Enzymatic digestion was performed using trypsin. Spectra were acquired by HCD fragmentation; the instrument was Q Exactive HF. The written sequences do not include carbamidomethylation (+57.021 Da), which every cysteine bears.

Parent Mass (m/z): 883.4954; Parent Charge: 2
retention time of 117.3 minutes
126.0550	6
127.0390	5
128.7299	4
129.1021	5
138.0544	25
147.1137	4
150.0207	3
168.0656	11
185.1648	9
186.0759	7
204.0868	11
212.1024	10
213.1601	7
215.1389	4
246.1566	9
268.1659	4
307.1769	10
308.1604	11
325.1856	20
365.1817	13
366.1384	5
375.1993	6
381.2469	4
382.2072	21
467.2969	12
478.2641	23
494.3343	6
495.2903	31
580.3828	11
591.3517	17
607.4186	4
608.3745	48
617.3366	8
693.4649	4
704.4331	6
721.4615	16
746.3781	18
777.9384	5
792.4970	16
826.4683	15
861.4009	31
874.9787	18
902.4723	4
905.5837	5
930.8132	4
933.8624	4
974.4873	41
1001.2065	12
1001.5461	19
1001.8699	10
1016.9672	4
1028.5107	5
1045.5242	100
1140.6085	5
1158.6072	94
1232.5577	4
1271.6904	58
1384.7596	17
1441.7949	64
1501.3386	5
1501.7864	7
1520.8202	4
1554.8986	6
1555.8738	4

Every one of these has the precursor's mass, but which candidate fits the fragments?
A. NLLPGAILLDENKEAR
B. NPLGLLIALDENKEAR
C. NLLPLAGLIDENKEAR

B, peptide NPLGLLIALDENKEAR.

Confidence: confident
Fragment assignments: y9 1045.5242 | y10 1158.6072 | y13 1441.7949 | y11 1271.6904 | b6 608.3745 | y8 974.4873 | b5 495.2903 | y7 861.4009 | b5-NH3 478.2641 | b4 382.2072 | b3 325.1856 | precursor-NH3^2 874.9787 | y6 746.3781 | b6-NH3 591.3517 | y12 1384.7596 | b8 792.4970 | b7 721.4615 | y15^2 826.4683 | b4-NH3 365.1817 | a5 467.2969 | a6 580.3828 | b3-NH3 308.1604 | b2 212.1024 | b3-H2O 307.1769 | y2 246.1566 | y5 617.3366 | b7-NH3 704.4331 | int PLGLL 494.3343 | y3 375.1993 | y14 1554.8986 | y14^2 777.9384 | y10-H2O 1140.6085 | b9 905.5837 | y9-NH3 1028.5107 | a7 693.4649 | int PLGL 381.2469 | b14 1520.8202 | int PLG 268.1659 | int PLGLLI 607.4186